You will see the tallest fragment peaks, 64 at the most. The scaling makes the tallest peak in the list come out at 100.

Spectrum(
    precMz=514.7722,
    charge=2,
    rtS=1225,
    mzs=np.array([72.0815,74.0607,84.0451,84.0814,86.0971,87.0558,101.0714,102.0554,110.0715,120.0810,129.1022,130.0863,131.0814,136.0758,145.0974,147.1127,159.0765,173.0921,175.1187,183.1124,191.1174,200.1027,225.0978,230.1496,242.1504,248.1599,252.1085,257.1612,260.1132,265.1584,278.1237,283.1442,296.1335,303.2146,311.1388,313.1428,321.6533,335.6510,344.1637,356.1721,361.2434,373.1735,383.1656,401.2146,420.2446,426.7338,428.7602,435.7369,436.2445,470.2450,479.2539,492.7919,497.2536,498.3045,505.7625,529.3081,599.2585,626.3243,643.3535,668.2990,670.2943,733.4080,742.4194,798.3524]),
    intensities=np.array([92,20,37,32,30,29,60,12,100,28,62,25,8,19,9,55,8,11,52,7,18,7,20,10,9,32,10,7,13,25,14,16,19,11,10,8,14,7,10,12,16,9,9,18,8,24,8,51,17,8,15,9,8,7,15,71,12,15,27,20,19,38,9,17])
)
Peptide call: ASHSAVDITK
Reliability: 0.99
Mods: none | Monoisotopic mass: 1027.5298 Da | Mass error: +0.0 ppm | Backbone bonds with an ion: 7 of 9 | Taxon: Homo sapiens | Measured neutral mass: 1027.530 Da
Interpreted peaks: 110.0715 (immonium H); 72.0815 (immonium V); 129.1022 (y1-H2O); 147.1127 (y1); 435.7369 (y8²⁺); 733.4080 (y7); 84.0814 (immonium K-NH3); 248.1599 (y2); 86.0971 (immonium L/I); 130.0863 (y1-NH3); 426.7338 (y8-H2O²⁺); 225.0978 (internal SH); 668.2990 (b7); 74.0607 (immonium T); 296.1335 (b3); 361.2434 (y3); 479.2539 (y9²⁺); 505.7625 (parent-H2O²⁺); 278.1237 (b3-H2O); 230.1496 (y2-H2O); 383.1656 (b4); 373.1735 (internal SAVD); 131.0814 (a2); 470.2450 (y9-H2O²⁺); 159.0765 (b2)

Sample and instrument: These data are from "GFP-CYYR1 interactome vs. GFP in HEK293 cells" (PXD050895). Biological source: Homo sapiens. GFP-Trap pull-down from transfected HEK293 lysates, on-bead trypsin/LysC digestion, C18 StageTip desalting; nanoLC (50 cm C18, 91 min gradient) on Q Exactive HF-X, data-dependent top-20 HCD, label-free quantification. Recorded for this sample: strain: HEK293; material: cell lysate; extract: GFP-Trap affinity pull-down. The proteins underwent trypsin digestion. Mass spectrometer Q Exactive HF-X, fragmentation HCD.